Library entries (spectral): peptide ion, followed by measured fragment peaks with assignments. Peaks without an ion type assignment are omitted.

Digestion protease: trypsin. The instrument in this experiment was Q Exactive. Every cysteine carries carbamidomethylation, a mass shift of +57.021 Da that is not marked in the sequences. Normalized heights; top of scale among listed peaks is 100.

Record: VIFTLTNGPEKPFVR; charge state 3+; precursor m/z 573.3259
120.081 37 immonium F
158.092 4 y1-NH3
175.119 32 y1
185.165 100 a2
187.144 14 int(TL-CO)
213.160 30 b2
215.139 10 int(TL)
221.129 10 int(FT-CO)
231.112 17 int(FT-H2O)
233.165 3 int(IF-CO)
249.123 13 int(FT)
261.159 3 int(IF)
274.188 8 y2
344.196 12 int(PFV)
465.266 11 y8++
518.309 40 y4
522.285 8 y9++
522.783 9 y9++ M+1
563.803 4 y10-H2O++
564.297 9 y10-NH3++
620.840 3 y11-NH3++
629.351 28 y11++
646.404 14 y5
671.365 9 y12-NH3++
679.879 22 y12++
744.400 32 y13-H2O++
753.409 33 y13++
872.497 23 y7
929.523 31 y8
1026.538 4 y9-NH3
1043.560 27 y9
1127.573 3 y10-NH3
1144.615 28 y10
1257.693 4 y11
Match probability: 99%

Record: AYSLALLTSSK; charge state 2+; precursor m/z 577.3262
129.102 34 y1-H2O
130.086 6 y1-NH3
136.076 100 immonium Y
147.112 10 y1
207.112 57 a2
235.107 29 b2
304.127 9 b3-H2O
321.174 6 y3
322.139 5 b3
422.220 9 y4
535.307 18 y5
719.425 25 y7
901.533 5 y9-H2O
919.548 28 y9
Match probability: 99%

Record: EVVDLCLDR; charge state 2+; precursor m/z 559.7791
102.055 14 a1
133.043 2 immonium C(cam)
175.119 35 y1
187.108 3 int(VD-CO)
201.123 100 a2
211.107 14 b2-H2O
215.103 17 int(VD)
229.118 46 b2
273.118 4 y2-NH3
290.146 6 y2
310.176 15 b3-H2O
328.185 2 b3
389.148 5 int(DLC)
403.230 18 y3
425.201 11 b4-H2O
546.233 5 y4-NH3
563.260 53 y4
676.344 59 y5
791.371 84 y6
890.439 68 y7
Match probability: 99%

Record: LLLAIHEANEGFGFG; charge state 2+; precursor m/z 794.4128
110.072 6 immonium H
120.081 100 immonium F
199.180 13 a2
205.096 18 y2-H2O
223.107 14 y2
227.175 15 b2
262.120 3 y3-H2O
267.110 3 int(HE)
280.130 2 y3
298.213 2 int(LLA)
338.148 2 int(HEA)
340.259 2 b3
380.196 1 int(IHE)
411.297 6 b4
451.230 2 int(AIHE)
661.441 6 b6
790.482 8 b7
861.518 7 b8
1104.600 5 b10
1143.598 2 b11-H2O
1144.595 2 b11-NH3
1161.629 17 b11
1365.721 9 b13
Match probability: 99%

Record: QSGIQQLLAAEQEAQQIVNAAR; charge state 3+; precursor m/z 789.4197
101.071 31 a1
102.055 12 immonium E
143.082 8 int(AA)
175.119 35 y1
200.103 14 int(AQ)
201.088 23 int(AE)
240.097 37 int(EQ-H2O)
246.156 24 y2
257.125 22 int(QQ)
258.108 31 int(EQ)
272.124 9 int(AAE)
311.134 12 int(AEQ-H2O)
317.193 22 y3
329.145 22 int(AEQ)
369.179 10 b4-NH3
370.207 9 int(IQQ)
386.203 16 b4
414.209 10 y4-NH3
431.236 68 y4
458.189 9 int(AEQE)
497.236 13 b5-NH3
514.263 19 b5
530.305 100 y5
625.294 25 b6-NH3
642.317 24 b6
643.393 70 y6
737.392 15 b7-H2O
738.381 35 b7-NH3
754.424 16 y7-NH3
755.409 39 b7
771.447 83 y7
850.474 13 b8-H2O
851.473 17 b8-NH3
868.486 16 b8
882.487 22 y8-NH3
899.506 72 y8
921.511 9 b9-H2O
922.503 11 b9-NH3
939.530 16 b9
953.512 15 y9-NH3
970.544 68 y9
993.547 9 b10-NH3
1082.544 12 y10-NH3
1099.583 40 y10
1210.614 12 y11-NH3
1227.648 21 y11
1356.672 13 y12
1427.711 11 y13
Match probability: 99%

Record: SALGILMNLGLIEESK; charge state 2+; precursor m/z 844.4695
104.054 12 immonium M
147.114 12 y1
159.077 25 b2
234.145 12 y2
272.161 14 b3
284.197 19 int(LGI)
311.171 26 b4-H2O
329.181 100 b4
414.272 15 a5
424.254 14 b5-H2O
442.264 21 b5
492.232 49 y4
605.316 40 y5
775.415 92 y7
888.506 24 y8
1002.537 59 y9
1133.581 81 y10
1246.668 100 y11
Match probability: 99%